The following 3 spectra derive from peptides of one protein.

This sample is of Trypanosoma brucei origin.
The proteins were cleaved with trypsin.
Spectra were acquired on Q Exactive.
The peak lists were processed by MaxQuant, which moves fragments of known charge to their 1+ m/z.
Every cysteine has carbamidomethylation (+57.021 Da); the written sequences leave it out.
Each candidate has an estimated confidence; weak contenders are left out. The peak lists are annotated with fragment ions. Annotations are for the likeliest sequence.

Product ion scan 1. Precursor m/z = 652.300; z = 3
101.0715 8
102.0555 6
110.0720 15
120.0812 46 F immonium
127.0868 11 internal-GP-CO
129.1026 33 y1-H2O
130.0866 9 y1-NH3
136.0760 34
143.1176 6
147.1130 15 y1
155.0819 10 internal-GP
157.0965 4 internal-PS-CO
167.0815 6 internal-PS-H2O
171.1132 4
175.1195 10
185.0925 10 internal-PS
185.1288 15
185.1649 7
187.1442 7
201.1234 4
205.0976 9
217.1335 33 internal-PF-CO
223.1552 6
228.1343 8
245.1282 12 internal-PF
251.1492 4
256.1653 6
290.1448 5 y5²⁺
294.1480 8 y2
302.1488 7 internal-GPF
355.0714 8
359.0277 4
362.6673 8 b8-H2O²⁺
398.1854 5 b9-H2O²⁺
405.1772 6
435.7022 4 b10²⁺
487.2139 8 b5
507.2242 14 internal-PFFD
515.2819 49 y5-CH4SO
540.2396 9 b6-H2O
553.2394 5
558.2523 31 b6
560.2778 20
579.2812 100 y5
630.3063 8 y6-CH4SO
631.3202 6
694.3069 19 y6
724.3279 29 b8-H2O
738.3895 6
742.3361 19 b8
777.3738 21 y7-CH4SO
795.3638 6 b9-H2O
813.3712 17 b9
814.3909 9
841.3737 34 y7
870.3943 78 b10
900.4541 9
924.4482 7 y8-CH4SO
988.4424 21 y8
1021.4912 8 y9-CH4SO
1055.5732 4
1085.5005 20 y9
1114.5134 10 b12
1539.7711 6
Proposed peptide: KGDADAPSAGPFFDPSTM[+15.9949]K 0.99

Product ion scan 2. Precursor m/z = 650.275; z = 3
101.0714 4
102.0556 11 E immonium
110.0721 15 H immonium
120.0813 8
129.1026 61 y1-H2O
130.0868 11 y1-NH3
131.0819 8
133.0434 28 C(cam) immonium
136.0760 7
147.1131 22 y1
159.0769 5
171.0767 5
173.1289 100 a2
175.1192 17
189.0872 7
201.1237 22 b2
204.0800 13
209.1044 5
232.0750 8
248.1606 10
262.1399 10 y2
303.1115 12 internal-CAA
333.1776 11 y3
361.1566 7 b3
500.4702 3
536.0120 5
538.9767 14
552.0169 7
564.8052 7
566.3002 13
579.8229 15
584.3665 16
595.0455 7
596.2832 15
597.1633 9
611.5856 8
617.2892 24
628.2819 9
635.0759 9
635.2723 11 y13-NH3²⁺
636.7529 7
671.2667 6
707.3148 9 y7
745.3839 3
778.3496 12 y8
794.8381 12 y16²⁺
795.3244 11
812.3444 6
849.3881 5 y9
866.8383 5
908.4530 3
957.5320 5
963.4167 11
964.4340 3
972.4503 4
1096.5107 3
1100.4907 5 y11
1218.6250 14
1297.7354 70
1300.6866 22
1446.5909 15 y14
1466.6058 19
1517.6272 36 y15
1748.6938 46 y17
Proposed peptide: SICAACDAHNAATGSEADK 0.99

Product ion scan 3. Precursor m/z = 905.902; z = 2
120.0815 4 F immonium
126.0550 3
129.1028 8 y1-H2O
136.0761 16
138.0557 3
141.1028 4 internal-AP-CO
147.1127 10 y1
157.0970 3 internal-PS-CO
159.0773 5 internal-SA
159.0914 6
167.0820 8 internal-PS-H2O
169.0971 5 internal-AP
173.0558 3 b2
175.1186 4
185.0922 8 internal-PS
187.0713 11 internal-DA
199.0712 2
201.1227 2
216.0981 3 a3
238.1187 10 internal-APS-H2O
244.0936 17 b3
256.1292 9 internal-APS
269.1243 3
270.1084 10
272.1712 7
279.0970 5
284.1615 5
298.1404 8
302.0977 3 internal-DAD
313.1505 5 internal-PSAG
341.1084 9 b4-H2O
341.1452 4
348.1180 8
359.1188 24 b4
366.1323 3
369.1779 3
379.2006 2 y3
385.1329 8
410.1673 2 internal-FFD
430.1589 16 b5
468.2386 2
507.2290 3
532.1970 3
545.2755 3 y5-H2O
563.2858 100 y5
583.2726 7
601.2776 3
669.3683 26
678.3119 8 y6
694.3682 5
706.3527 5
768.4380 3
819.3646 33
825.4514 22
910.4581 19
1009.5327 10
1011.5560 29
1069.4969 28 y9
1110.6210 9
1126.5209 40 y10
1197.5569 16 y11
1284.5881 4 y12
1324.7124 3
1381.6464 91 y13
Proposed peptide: GDADAPSAGPFFDPSTMK 0.99

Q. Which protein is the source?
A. Nucleoside phosphorylase, putative (Tb08.29H22.830, Q57VZ2).

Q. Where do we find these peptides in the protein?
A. KGDADAPSAGPFFDPSTMK (116-134), GDADAPSAGPFFDPSTMK (117-134), SICAACDAHNAATGSEADK (210-228).

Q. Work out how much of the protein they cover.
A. Residues covered: 38; residues in the protein: 341; coverage: 11%.